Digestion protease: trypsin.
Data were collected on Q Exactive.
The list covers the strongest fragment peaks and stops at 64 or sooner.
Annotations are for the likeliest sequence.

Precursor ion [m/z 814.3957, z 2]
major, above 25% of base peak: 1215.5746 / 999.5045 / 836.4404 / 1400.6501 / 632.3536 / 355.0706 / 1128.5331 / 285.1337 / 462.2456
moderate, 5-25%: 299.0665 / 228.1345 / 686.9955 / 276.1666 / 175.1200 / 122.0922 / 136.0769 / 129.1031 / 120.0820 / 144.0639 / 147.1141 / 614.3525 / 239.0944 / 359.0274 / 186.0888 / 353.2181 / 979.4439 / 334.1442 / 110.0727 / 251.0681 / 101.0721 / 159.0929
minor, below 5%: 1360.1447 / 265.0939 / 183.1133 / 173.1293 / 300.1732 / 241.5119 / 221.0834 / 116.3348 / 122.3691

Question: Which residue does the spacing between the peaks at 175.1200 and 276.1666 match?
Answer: The gap comes to 101.0466. The residue that fits is threonine (T), residue mass 101.0477.

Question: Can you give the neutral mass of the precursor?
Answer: 1626.777 Da = 2 × (m/z − 1.00728).

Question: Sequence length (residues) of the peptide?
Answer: Its length is 14 residues.

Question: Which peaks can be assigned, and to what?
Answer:
175.1200	y1 +R
276.1666	y2 +T
462.2456	y3 +W
632.3536	y5 +GL
836.4404	y7 +GF
999.5045	y8 +Y
1128.5331	y9 +E
1215.5746	y10 +S
1400.6501	y12 +GQ
228.1345	b2 +IN
186.0888	int GQ
300.1732	int LW
101.0721	imm. Q
120.0820	imm. F
136.0769	imm. Y
159.0929	imm. W

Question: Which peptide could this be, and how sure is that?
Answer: INGQSEYGFGLWTR - secure, 99%

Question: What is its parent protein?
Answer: Uncharacterized protein (GSPATT00002157001, A0DG62), residues 1437 to 1450 (other genes whose proteins hold it: 1).